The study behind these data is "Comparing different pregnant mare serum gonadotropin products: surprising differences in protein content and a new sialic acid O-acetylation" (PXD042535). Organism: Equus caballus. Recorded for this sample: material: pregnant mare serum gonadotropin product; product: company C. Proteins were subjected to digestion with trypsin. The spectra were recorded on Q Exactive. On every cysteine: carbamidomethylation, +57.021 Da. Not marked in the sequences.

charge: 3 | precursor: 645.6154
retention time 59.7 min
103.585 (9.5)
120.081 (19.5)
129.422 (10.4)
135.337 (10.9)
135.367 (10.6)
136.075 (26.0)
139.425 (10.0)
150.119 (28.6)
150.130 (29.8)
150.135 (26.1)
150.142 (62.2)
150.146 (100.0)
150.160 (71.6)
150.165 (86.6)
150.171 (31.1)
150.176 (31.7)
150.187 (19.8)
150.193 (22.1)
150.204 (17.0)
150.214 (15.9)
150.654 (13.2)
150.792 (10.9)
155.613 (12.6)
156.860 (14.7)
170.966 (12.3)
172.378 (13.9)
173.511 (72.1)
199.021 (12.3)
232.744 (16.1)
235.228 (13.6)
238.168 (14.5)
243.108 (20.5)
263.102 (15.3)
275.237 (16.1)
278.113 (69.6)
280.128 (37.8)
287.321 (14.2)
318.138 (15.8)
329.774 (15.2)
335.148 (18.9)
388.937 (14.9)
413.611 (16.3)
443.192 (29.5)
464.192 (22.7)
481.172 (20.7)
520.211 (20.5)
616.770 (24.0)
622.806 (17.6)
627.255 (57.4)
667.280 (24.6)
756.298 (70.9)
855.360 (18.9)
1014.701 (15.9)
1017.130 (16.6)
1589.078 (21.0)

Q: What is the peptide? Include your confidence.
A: NQNYFPAGSTVEYECR
Conf.: firm
Other contenders: none close

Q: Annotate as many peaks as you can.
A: 120.081 [immonium F]; 136.075 [immonium Y]; 243.108 [b2]; 335.148 [y2]; 464.192 [y3]; 520.211 [b4]; 627.255 [y4]; 667.280 [b5]; 756.298 [y5]; 855.360 [y6]

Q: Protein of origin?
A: Sushi domain-containing protein (F6XBQ7), residues 112 to 127; number of other genes with the same peptide: 9.

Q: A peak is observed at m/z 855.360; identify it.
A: At m/z 855.360 the ion is y6, which denotes the last 6 residues (VEYECR), charge 1+.